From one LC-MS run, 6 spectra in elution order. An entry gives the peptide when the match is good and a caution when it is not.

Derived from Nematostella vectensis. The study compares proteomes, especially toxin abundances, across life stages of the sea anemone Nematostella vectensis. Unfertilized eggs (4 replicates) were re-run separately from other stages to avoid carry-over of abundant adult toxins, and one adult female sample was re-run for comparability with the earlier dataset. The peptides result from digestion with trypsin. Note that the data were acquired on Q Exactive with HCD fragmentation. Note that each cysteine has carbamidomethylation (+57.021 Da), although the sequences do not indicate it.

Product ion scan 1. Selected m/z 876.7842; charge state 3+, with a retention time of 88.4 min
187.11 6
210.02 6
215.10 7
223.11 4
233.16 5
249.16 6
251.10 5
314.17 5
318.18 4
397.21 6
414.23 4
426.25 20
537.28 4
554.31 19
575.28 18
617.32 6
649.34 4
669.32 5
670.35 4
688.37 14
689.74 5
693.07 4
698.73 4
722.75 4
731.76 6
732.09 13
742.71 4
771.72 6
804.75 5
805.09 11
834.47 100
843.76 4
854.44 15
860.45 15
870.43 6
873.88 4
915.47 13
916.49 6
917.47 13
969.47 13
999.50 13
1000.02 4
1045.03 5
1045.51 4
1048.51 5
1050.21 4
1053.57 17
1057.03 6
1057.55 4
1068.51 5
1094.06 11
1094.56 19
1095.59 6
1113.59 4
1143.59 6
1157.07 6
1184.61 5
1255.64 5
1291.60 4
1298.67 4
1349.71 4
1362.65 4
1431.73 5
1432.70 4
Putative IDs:
#1 VDVSLDGGKN(deam)WSIATLDGKDQPPGR selected as M+2	fairly confident
Interpreted peaks:
187.11 6 a2+
210.02 6 ?
215.10 7 b2+
223.11 4 ?
233.16 5 ?
249.16 6 ?
251.10 5 ?
314.17 5 b3+
318.18 4 ?
397.21 6 ?
414.23 4 internal-LDGK
426.25 20 y4+
537.28 4 y5-NH3+
554.31 19 y5+
575.28 18 ?
617.32 6 ?
649.34 4 ?
669.32 5 y6+
670.35 4 ?
688.37 14 ?
689.74 5 ?
693.07 4 ?
698.73 4 ?
722.75 4 ?
731.76 6 ?
732.09 13 ?
742.71 4 ?
771.72 6 ?
804.75 5 ?
805.09 11 ?
834.47 100 ?
843.76 4 ?
854.44 15 y8+
860.45 15 ?
870.43 6 parent-NH3+++
873.88 4 ?
915.47 13 ?
916.49 6 ?
917.47 13 ?
969.47 13 y9+
999.50 13 y19++
1000.02 4 ?
1045.03 5 ?
1045.51 4 ?
1048.51 5 y20-NH3++
1050.21 4 ?
1053.57 17 ?
1057.03 6 y20++
1057.55 4 ?
1068.51 5 ?
1094.06 11 ?
1094.56 19 ?
1095.59 6 ?
1113.59 4 ?
1143.59 6 ?
1157.07 6 y22++
1184.61 5 ?
1255.64 5 ?
1291.60 4 ?
1298.67 4 ?
1349.71 4 y13-H2O+
1362.65 4 ?
1431.73 5 ?
1432.70 4 ?

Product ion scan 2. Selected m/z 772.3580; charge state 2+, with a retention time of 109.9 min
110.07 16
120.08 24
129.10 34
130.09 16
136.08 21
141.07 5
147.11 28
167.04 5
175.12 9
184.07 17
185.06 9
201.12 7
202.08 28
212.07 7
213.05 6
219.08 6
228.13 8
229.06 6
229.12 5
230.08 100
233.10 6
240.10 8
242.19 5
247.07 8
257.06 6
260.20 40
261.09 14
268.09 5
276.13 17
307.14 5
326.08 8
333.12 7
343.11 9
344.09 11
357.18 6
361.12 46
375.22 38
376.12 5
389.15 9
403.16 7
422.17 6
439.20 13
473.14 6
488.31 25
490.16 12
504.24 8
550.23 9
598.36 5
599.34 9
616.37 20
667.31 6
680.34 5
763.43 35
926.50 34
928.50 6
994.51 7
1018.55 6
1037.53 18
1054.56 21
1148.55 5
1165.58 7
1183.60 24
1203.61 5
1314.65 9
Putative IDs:
#1 NDMEQYFQIDLK	confident
Interpreted peaks:
110.07 16 ?
120.08 24 immonium F
129.10 34 y1-H2O+
130.09 16 y1-NH3+
136.08 21 immonium Y
141.07 5 ?
147.11 28 y1+
167.04 5 ?
175.12 9 ?
184.07 17 ?
185.06 9 ?
201.12 7 internal-ID-CO
202.08 28 a2+
212.07 7 b2-H2O+
213.05 6 b2-NH3+
219.08 6 internal-DM-CO
228.13 8 ?
229.06 6 ?
229.12 5 internal-ID
230.08 100 b2+
233.10 6 internal-ME-CO
240.10 8 ?
242.19 5 y2-H2O+
247.07 8 internal-DM
257.06 6 ?
260.20 40 y2+
261.09 14 internal-ME
268.09 5 ?
276.13 17 internal-FQ
307.14 5 ?
326.08 8 ?
333.12 7 a3+
343.11 9 b3-H2O+
344.09 11 b3-NH3+
357.18 6 internal-QID
361.12 46 b3+
375.22 38 y3+
376.12 5 internal-DME
389.15 9 internal-MEQ
403.16 7 ?
422.17 6 ?
439.20 13 internal-QYF
473.14 6 b4-NH3+
488.31 25 y4+
490.16 12 b4+
504.24 8 ?
550.23 9 ?
598.36 5 y5-H2O+
599.34 9 y5-NH3+
616.37 20 y5+
667.31 6 ?
680.34 5 ?
763.43 35 y6+
926.50 34 y7+
928.50 6 ?
994.51 7 ?
1018.55 6 ?
1037.53 18 y8-NH3+
1054.56 21 y8+
1148.55 5 ?
1165.58 7 y9-H2O+
1183.60 24 y9+
1203.61 5 ?
1314.65 9 y10+

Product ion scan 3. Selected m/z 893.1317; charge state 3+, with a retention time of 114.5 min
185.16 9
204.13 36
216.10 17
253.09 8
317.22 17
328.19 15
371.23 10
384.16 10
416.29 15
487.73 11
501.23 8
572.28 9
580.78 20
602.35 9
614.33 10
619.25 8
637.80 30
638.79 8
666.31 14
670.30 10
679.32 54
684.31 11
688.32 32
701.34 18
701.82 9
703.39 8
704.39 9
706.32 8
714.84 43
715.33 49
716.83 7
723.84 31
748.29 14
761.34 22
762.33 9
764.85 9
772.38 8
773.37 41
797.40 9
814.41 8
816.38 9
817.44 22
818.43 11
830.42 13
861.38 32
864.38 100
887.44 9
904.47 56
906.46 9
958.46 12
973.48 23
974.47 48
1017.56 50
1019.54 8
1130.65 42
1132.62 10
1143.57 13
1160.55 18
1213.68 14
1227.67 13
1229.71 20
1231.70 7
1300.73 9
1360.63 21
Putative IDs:
#1 DHTHQEILWNTAVIISNTGEVIGK selected as M+2	confident
Interpreted peaks:
185.16 9 ?
204.13 36 y2+
216.10 17 internal-NT
253.09 8 b2+
317.22 17 y3+
328.19 15 ?
371.23 10 ?
384.16 10 ?
416.29 15 y4+
487.73 11 b8++
501.23 8 ?
572.28 9 b9-NH3++
580.78 20 b9++
602.35 9 y6+
614.33 10 ?
619.25 8 b5+
637.80 30 b10++
638.79 8 ?
666.31 14 ?
670.30 10 ?
679.32 54 b11-H2O++
684.31 11 ?
688.32 32 b11++
701.34 18 ?
701.82 9 ?
703.39 8 y7+
704.39 9 y7+ isotope
706.32 8 ?
714.84 43 b12-H2O++
715.33 49 b12-NH3++
716.83 7 ?
723.84 31 b12++
748.29 14 b6+
761.34 22 ?
762.33 9 ?
764.85 9 b13-NH3++
772.38 8 ?
773.37 41 b13++
797.40 9 ?
814.41 8 ?
816.38 9 ?
817.44 22 y8+
818.43 11 ?
830.42 13 ?
861.38 32 b7+
864.38 100 ?
887.44 9 y9-NH3+
904.47 56 y9+
906.46 9 ?
958.46 12 ?
973.48 23 ?
974.47 48 b8+
1017.56 50 y10+
1019.54 8 ?
1130.65 42 y11+
1132.62 10 ?
1143.57 13 ?
1160.55 18 b9+
1213.68 14 ?
1227.67 13 ?
1229.71 20 y12+
1231.70 7 ?
1300.73 9 y13+
1360.63 21 ?

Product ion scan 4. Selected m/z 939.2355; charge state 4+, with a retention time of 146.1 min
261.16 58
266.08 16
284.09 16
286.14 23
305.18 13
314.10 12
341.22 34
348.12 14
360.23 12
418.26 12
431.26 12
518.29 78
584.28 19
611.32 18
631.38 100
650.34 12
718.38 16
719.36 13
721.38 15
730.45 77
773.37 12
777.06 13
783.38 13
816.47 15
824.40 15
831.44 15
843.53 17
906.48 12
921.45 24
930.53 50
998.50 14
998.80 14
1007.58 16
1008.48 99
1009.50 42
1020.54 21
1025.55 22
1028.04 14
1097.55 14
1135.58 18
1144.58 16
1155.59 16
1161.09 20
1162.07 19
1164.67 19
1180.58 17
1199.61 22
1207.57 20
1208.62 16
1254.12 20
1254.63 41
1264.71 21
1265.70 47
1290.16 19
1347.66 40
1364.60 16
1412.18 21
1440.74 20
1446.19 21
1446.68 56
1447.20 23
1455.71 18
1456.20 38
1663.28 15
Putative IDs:
#1 GVSSFFLHPGESLEAGVQTAHILEADESLVLSAVNK selected as M+2	doubtful
#2 GVSSFFLHPGESLEAGVQ(deam)TAHILEADESLVLSAVNK selected as M+1	doubtful
Deamidation and a 13C precursor both add about 1 Da.
Interpreted peaks for the first candidate:
261.16 58 y2+
266.08 16 ?
284.09 16 ?
286.14 23 ?
305.18 13 ?
314.10 12 ?
341.22 34 ?
348.12 14 ?
360.23 12 y3+
418.26 12 ?
431.26 12 y4+
518.29 78 y5+
584.28 19 ?
611.32 18 ?
631.38 100 y6+
650.34 12 ?
718.38 16 ?
719.36 13 ?
721.38 15 ?
730.45 77 y7+
773.37 12 ?
777.06 13 ?
783.38 13 ?
816.47 15 ?
824.40 15 ?
831.44 15 ?
843.53 17 y8+
906.48 12 ?
921.45 24 ?
930.53 50 ?
998.50 14 ?
998.80 14 ?
1007.58 16 ?
1008.48 99 ?
1009.50 42 ?
1020.54 21 ?
1025.55 22 ?
1028.04 14 ?
1097.55 14 ?
1135.58 18 ?
1144.58 16 ?
1155.59 16 ?
1161.09 20 ?
1162.07 19 ?
1164.67 19 ?
1180.58 17 ?
1199.61 22 ?
1207.57 20 ?
1208.62 16 ?
1254.12 20 b24++
1254.63 41 b24++ isotope
1264.71 21 ?
1265.70 47 ?
1290.16 19 ?
1347.66 40 ?
1364.60 16 ?
1412.18 21 ?
1440.74 20 ?
1446.19 21 b28-H2O++
1446.68 56 b28-NH3++
1447.20 23 ?
1455.71 18 ?
1456.20 38 ?
1663.28 15 ?

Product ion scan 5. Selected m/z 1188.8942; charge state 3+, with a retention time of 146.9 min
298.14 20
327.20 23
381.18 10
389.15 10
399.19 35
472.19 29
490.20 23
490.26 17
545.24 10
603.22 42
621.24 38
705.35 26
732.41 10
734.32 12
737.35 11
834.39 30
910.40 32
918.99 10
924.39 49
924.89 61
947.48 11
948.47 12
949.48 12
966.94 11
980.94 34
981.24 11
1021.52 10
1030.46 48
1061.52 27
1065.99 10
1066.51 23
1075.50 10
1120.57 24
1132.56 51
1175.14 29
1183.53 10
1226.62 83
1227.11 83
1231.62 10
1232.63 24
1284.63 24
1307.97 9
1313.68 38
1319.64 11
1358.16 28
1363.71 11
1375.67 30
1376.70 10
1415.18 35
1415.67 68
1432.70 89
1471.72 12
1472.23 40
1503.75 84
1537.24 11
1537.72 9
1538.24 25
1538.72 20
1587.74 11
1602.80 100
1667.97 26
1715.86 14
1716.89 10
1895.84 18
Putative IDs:
#1 DLCTTIDFDPDKAM(ox)GHIVAGGTVANIEAMWAAR selected as M+2	fairly confident
Interpreted peaks:
298.14 20 ?
327.20 23 ?
381.18 10 ?
389.15 10 b3+
399.19 35 ?
472.19 29 b4-H2O+
490.20 23 b4+
490.26 17 ?
545.24 10 ?
603.22 42 ?
621.24 38 ?
705.35 26 y6+
732.41 10 ?
734.32 12 ?
737.35 11 ?
834.39 30 y7+
910.40 32 ?
918.99 10 ?
924.39 49 ?
924.89 61 ?
947.48 11 y8+
948.47 12 y8+ isotope
949.48 12 y8+ 2nd isotope
966.94 11 ?
980.94 34 ?
981.24 11 ?
1021.52 10 ?
1030.46 48 ?
1061.52 27 y9+
1065.99 10 ?
1066.51 23 ?
1075.50 10 ?
1120.57 24 ?
1132.56 51 y10+
1175.14 29 ?
1183.53 10 ?
1226.62 83 ?
1227.11 83 ?
1231.62 10 y11+
1232.63 24 y24-H2O++
1284.63 24 ?
1307.97 9 ?
1313.68 38 ?
1319.64 11 ?
1358.16 28 ?
1363.71 11 ?
1375.67 30 ?
1376.70 10 ?
1415.18 35 ?
1415.67 68 ?
1432.70 89 ?
1471.72 12 ?
1472.23 40 ?
1503.75 84 ?
1537.24 11 y29++
1537.72 9 ?
1538.24 25 ?
1538.72 20 ?
1587.74 11 y30++
1602.80 100 ?
1667.97 26 ?
1715.86 14 ?
1716.89 10 ?
1895.84 18 ?

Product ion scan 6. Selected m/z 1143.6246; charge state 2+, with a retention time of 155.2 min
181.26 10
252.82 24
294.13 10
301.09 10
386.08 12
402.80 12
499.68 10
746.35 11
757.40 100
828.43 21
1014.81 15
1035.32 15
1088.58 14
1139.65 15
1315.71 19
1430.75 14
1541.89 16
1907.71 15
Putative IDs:
#1 ADTATGNILLNIFLAPGMPISR selected as M+1	tentative
Interpreted peaks:
181.26 10 ?
252.82 24 ?
294.13 10 ?
301.09 10 ?
386.08 12 ?
402.80 12 ?
499.68 10 ?
746.35 11 ?
757.40 100 y7+
828.43 21 y8+
1014.81 15 ?
1035.32 15 ?
1088.58 14 y10+
1139.65 15 ?
1315.71 19 y12+
1430.75 14 ?
1541.89 16 y14+
1907.71 15 ?